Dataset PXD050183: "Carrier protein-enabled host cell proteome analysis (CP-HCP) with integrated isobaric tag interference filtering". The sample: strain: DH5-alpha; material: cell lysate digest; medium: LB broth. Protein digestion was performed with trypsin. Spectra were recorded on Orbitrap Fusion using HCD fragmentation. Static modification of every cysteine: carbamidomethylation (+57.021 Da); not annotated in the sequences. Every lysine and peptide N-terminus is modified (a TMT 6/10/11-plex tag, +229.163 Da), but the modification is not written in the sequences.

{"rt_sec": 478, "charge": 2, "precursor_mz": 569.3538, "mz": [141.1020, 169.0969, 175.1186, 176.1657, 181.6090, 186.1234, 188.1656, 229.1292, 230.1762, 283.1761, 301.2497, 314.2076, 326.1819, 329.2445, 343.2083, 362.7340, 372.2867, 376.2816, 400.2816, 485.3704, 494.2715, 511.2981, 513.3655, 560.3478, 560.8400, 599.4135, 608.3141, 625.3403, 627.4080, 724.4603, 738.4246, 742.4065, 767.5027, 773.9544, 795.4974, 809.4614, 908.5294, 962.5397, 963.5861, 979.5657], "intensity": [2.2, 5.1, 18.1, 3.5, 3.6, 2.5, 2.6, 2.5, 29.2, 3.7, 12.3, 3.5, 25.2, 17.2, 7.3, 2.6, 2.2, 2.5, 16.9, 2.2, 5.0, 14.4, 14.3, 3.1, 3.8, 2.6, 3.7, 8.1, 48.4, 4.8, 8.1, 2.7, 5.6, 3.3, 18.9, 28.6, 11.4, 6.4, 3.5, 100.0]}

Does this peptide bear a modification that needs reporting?
No modification to report.

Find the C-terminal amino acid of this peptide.
Arginine (R)

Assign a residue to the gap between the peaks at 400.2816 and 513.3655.
Spacing 113.0839 -> leucine or isoleucine (L/I), residue mass 113.0841.

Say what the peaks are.
internal PA-CO = 141.1020; internal PA = 169.0969; y1 = 175.1186; y2-NH3 = 229.1292; a1 = 301.2497; y3-NH3 = 326.1819; b1 = 329.2445; y3 = 343.2083; a2 = 372.2867; b2 = 400.2816; a3 = 485.3704; y5-NH3 = 494.2715; y5 = 511.2981; b3 = 513.3655; p-H2O²⁺ = 560.3478; p-NH3²⁺ = 560.8400; a4 = 599.4135; y6-NH3 = 608.3141; y6 = 625.3403; b4 = 627.4080; b5 = 724.4603; y7 = 738.4246; a6 = 767.5027; b6 = 795.4974; y8 = 809.4614; b8 = 963.5861

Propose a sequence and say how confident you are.
VALNPAPAR, secure

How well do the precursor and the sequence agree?
The m/z calculates to 569.3507, so the error is +5.4 ppm.

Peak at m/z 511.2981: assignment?
m/z: 511.2981 | Ion: y5 | Description: the last 5 residues (PAPAR), charge 1+